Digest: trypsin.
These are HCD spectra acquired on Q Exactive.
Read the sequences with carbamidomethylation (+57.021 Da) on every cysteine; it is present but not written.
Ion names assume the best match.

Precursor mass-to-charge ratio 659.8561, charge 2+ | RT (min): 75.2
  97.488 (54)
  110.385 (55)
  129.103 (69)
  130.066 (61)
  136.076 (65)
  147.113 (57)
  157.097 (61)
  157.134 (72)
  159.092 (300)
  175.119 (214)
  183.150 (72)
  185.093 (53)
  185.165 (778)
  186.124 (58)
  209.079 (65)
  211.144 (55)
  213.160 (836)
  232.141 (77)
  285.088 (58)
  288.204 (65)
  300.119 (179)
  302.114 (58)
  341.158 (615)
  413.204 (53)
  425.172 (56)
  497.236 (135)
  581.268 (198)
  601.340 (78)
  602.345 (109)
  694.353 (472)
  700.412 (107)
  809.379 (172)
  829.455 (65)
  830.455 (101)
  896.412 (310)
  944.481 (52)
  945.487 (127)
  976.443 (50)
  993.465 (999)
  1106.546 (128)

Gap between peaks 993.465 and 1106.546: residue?
Delta = 113.081; match: leucine or isoleucine (L/I) (residue mass 113.084).

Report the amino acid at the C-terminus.
Arginine, i.e. R.

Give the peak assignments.
136.076 = imm Y, 157.097 = internal PS-CO, 175.119 = y1, 183.150 = internal IP-CO, 185.093 = internal PS, 185.165 = a2, 211.144 = internal IP, 213.160 = b2, 300.119 = internal PSD, 413.204 = internal IPSD, 497.236 = y9^2, 581.268 = y5, 694.353 = y6, 809.379 = y7, 896.412 = y8, 976.443 = y9-NH3, 993.465 = y9, 1106.546 = y10

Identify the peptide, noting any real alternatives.
LVIPSDLGYGER
How sure: very high, 99%
Could also be: none found

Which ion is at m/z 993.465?
m/z 993.465 is due to y9, that is, the last 9 residues (PSDLGYGER), charge 1+.

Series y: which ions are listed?
y1, y5, y6, y7, y8, y9 and y10.

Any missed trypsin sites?
None.

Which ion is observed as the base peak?
The ion y9 gives the peak at m/z 993.465; it corresponds to the last 9 residues (PSDLGYGER), charge 1+.